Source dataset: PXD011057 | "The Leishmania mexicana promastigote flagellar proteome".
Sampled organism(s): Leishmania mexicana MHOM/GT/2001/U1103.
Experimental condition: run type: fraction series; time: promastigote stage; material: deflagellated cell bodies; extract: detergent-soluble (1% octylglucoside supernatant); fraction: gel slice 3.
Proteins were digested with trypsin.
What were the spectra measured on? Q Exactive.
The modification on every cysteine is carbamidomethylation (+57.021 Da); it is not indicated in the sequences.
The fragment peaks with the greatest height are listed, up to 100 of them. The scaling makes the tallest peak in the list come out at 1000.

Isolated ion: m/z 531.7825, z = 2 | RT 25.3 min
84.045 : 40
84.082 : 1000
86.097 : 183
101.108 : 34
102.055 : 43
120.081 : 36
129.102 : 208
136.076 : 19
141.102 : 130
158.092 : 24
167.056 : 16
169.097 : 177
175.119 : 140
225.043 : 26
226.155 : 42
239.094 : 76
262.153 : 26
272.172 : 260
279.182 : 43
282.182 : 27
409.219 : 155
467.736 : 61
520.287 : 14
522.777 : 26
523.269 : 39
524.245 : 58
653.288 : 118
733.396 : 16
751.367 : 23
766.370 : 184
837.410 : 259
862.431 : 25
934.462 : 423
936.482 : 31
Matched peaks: 84.082 is immonium K-NH3 | 934.462 is y8 | 837.410 is y7 | 766.370 is y6 | 86.097 is immonium L/I | 169.097 is int(PA) | 409.219 is y3 | 175.119 is y1 | 141.102 is int(PA-CO) | 653.288 is y5 | 467.736 is y8 2+ | 524.245 is y4 | 279.182 is b3-H2O | 102.055 is immonium E | 226.155 is b2 | 84.045 is immonium E-H2O | 523.269 is parent-NH3 2+ | 120.081 is immonium F | 101.108 is a1 | 282.182 is int(PAI) | 522.777 is parent-H2O 2+ | 262.153 is y2 | 158.092 is y1-NH3
Best match: KPAIEDFSR
Reliability: 0.99
Modifications: none; Chemical formula: C47H75N13O15; Monoisotopic mass: 1061.5506 Da; Error: -0.1 ppm; Share of listed intensity explained: 82%; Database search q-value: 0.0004; Protein: glutamate--tRNA ligase (LMXM_29_3240, E9B199); Location: 267-275; Taxon: Leishmania mexicana; Measured neutral mass: 1061.550 Da; Residues the ladder does not order: none